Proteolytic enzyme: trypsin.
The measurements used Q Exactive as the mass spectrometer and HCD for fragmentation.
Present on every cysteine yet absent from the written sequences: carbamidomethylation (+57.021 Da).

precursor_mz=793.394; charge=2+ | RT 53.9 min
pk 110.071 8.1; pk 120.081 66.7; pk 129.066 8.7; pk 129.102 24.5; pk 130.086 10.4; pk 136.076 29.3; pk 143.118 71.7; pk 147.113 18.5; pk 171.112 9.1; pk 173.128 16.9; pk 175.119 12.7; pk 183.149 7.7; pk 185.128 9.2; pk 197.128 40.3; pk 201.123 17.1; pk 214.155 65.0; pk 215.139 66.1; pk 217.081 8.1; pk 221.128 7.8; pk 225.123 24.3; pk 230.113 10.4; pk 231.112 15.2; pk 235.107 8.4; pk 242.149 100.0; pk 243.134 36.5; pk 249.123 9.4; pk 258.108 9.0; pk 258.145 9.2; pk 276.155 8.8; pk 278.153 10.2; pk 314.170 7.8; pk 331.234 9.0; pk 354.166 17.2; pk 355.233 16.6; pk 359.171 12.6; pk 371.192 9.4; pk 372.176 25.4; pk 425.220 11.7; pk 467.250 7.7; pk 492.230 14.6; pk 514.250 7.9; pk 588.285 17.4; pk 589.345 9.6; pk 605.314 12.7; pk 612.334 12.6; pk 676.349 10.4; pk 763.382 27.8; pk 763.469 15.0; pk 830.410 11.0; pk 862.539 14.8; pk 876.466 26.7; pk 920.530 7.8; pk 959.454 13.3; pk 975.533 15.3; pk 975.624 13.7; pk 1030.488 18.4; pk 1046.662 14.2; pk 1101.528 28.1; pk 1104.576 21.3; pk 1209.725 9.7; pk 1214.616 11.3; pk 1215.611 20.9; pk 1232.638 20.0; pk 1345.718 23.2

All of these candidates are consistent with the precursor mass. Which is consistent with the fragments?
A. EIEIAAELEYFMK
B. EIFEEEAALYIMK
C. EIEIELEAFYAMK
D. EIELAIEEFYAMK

A fits best. Matches among the b and y ions: 11 for A, 3 for B, 6 for C and 7 for D.

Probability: 0.99
Peak assignments: y1 = 147.113, y2 = 278.153, y3 = 425.220, y4 = 588.285, y6 = 830.410, y7 = 959.454, y8 = 1030.488, y9 = 1101.528, y10 = 1214.616, b2 = 243.134, b3 = 372.176, y1-H2O = 129.102, y1-NH3 = 130.086, b2-H2O = 225.123, b3-H2O = 354.166, b4-H2O = 467.250, a2 = 215.139, internal-EIA = 314.170, imm. F = 120.081, imm. Y = 136.076